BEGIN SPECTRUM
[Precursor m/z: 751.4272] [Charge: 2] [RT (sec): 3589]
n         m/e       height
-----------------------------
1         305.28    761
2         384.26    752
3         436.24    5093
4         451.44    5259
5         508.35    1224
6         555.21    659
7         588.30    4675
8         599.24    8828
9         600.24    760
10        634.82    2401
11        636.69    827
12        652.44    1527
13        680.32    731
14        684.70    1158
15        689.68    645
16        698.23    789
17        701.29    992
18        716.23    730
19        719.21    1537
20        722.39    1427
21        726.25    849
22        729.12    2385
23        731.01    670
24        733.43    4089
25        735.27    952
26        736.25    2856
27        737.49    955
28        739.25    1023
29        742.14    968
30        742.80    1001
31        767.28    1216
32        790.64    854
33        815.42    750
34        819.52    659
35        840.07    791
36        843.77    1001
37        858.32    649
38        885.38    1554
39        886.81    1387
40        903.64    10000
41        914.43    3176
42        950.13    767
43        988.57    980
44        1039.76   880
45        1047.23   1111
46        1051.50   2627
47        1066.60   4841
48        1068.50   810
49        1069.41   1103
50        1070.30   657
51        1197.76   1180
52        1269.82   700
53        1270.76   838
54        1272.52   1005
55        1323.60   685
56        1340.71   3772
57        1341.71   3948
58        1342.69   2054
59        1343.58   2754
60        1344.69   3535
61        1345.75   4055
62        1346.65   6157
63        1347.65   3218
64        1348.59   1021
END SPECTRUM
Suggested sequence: (+304.21)-MYPAFHK(+304.21), 0.98
Formula: C59[13C]14H110N12[15N]4O15S
Mass error: -0.7 ppm
Explained intensity: 37%
Cleavages seen: 5 of 6
Organism: Mus musculus
Measured neutral mass: 1500.840 Da
Order not fixed by the main ion series: P3-A4
Assignments: b1 (436.24) | y1 (451.44) | y2 (588.30) | b2 (599.24) | b2 iso1 (600.24) | b4 (767.28) | y5 (903.64) | b5 (914.43) | b6 (1051.50) | y6 (1066.60)

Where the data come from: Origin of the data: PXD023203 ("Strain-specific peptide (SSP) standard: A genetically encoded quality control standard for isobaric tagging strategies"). The sample was prepared from Mus musculus. Digestion: trypsin. Recorded with CID fragmentation (instrument: Orbitrap Eclipse). Fragment m/z values are accurate only to about 0.5.